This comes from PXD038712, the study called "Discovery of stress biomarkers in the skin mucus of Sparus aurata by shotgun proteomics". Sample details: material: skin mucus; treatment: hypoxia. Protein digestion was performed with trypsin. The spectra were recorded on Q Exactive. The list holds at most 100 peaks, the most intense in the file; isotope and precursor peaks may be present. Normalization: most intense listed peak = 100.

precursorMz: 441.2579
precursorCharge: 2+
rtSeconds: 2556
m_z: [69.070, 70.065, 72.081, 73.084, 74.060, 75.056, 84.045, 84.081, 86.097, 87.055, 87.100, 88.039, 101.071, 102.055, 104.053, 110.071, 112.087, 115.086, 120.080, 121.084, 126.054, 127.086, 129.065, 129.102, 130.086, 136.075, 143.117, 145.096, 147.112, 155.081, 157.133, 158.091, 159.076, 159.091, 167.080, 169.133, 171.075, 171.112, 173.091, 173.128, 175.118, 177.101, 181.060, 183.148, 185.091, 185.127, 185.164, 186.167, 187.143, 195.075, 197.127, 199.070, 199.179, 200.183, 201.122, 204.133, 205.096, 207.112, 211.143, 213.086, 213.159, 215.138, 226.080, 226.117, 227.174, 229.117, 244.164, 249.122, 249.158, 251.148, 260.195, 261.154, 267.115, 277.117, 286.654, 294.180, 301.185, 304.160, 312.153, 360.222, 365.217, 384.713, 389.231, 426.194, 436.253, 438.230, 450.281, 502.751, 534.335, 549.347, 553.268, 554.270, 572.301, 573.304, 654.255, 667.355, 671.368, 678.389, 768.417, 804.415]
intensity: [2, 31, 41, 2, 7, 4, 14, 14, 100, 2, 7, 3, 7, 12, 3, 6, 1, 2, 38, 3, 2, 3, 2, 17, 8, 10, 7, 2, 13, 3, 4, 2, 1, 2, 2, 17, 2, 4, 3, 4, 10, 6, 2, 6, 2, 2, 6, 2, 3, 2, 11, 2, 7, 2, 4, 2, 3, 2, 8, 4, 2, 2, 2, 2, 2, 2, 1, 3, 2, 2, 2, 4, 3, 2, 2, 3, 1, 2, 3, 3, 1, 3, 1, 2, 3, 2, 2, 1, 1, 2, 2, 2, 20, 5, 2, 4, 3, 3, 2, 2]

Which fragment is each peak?
  70.07 Imm-P
  72.08 Imm-V
  73.08 Imm-V M+1
  84.08 Imm-K-NH3
  86.10 Imm-L/I
  87.06 Imm-N
  87.10 Imm-L/I M+1
  88.04 Imm-D
  129.10 y1-H2O
  130.09 y1-NH3
  147.11 y1
  169.13 internal PV-CO
  183.15 a2
  185.09 internal PD-CO
  197.13 internal PV
  211.14 b2
  213.09 internal PD
  261.15 y2
  286.65 y5^2
  294.18 internal PVP
  312.15 internal VPD
  360.22 y3
  384.71 y7^2
  426.19 internal PDVN
  572.30 y5
  573.30 y5 M+1
  671.37 y6
  768.42 y7

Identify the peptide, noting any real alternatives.
LPVPDVNK, probability 0.99

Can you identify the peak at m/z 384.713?
What appears at m/z 384.713 is y7^2, namely the last 7 residues (PVPDVNK), charge 2+.

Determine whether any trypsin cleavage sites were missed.
No, none.

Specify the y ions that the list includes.
y1, y2, y3, y5, y6 and y7.

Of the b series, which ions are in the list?
b2.